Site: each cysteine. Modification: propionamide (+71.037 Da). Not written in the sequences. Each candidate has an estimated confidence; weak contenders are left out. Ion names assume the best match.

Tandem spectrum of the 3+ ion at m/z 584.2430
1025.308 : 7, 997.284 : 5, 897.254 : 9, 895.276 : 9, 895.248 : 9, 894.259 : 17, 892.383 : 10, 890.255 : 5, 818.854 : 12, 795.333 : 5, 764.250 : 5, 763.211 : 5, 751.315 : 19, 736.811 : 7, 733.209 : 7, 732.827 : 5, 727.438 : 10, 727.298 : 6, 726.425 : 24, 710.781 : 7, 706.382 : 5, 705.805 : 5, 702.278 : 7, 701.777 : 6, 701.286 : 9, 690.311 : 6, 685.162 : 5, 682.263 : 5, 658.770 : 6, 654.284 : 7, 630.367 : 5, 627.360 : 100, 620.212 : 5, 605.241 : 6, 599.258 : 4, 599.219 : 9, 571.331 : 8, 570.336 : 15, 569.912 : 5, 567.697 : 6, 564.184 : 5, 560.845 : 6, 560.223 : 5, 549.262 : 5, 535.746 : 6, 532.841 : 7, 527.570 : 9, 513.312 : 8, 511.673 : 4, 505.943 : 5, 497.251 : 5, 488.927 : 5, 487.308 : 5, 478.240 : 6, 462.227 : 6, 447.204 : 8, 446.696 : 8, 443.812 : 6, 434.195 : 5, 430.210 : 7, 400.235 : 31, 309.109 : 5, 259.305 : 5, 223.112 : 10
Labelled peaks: 627.360 -> y7; 400.235 -> y4; 726.425 -> y8; 894.259 -> b8; 570.336 -> y6; 223.112 -> a2; 701.286 -> y14^2; 513.312 -> y5; 1025.308 -> b9; 605.241 -> y12-H2O^2; 763.211 -> b7
Best hit: SYVSSGEMMVGGLAPGR + an iron(III) ion in place of three protons (+52.911 Da) (site open)
Reliability: 90%
Taxon: Homo sapiens | Precursor neutral mass: 1749.707 Da

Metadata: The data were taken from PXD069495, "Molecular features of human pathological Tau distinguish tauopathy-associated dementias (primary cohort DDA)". Derived from Homo sapiens. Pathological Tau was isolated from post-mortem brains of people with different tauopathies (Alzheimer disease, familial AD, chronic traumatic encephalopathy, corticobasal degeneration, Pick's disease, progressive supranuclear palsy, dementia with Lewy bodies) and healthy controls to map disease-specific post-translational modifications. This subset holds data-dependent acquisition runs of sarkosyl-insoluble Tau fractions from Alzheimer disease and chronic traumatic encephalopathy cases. The sample: material: cerebral cortex; clinical group: Alzheimer disease; extract: sarkosyl-insoluble fraction. Proteolysis: trypsin. Note that the instrument was timsTOF Pro.